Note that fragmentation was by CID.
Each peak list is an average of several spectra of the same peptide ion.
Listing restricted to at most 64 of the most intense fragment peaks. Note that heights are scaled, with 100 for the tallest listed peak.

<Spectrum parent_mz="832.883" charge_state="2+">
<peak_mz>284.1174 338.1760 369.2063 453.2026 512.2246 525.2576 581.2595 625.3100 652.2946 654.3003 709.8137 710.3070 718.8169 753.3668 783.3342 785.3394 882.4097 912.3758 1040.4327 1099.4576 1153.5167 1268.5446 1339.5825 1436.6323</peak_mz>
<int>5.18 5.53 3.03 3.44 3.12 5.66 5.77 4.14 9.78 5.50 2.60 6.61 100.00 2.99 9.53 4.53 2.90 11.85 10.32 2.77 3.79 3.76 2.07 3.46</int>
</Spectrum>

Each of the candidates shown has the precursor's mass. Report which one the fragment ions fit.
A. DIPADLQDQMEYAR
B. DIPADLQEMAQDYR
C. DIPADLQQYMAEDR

Option B, DIPADLQEMAQDYR.

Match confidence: 99%
Peak annotations: PAD internal = 284.1174; y2 = 338.1760; y3 = 453.2026; b5 = 512.2246; PADLQ internal = 525.2576; y4 = 581.2595; b6 = 625.3100; y5 = 652.2946; PADLQE internal = 654.3003; y12-H2O 2+ = 709.8137; y12-NH3 2+ = 710.3070; y12 2+ = 718.8169; b7 = 753.3668; y6 = 783.3342; b8 = 882.4097; y7 = 912.3758; y8 = 1040.4327; y9 = 1153.5167; y10 = 1268.5446; y11 = 1339.5825; y12 = 1436.6323